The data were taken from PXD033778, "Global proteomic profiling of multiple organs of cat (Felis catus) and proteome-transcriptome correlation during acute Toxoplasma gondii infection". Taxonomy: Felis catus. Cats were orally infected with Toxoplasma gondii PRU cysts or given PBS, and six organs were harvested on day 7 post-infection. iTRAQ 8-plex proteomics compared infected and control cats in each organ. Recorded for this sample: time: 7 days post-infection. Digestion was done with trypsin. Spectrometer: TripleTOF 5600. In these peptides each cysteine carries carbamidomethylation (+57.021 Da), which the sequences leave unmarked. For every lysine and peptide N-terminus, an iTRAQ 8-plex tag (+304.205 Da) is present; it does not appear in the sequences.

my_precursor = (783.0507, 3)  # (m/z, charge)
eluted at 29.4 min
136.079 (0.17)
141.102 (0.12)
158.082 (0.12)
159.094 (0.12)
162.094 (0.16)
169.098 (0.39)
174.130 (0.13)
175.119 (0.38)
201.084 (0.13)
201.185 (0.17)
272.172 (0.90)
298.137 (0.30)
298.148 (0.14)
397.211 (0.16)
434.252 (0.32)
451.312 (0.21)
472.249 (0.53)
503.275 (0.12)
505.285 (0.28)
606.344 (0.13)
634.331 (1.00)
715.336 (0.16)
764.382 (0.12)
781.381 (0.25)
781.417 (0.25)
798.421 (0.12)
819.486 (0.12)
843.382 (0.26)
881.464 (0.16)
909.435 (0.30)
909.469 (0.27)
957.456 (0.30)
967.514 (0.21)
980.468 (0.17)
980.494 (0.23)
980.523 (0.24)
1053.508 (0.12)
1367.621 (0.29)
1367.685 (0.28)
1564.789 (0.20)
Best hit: EAEFQAPAELNQQDAEPR, almost certain, 99%
PTMs: only the fixed ones
Formula: C93[13C]7H155N28[15N]O36
Precursor mass error: -3.9 ppm
Intensity explained: 62%
Bond coverage: 12 of 17
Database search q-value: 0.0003
Protein match: Golgi integral membrane protein 4 (GOLIM4, A0ABI7WVR2)
Protein positions: 311-328
Protein's organism: Felis catus
Precursor neutral mass: 2346.130 Da
Identified fragments:
141.10: internal AP-CO
169.10: internal AP
175.12: y1
201.08: internal AE
272.17: y2
298.14: internal PAE
434.25: b1
472.25: y4
505.29: b2
606.34: a3
634.33: b3
715.34: y6
781.42: b4
843.38: y7
881.46: a5
909.47: b5
957.46: y8
980.49: b6
1053.51: y9-NH3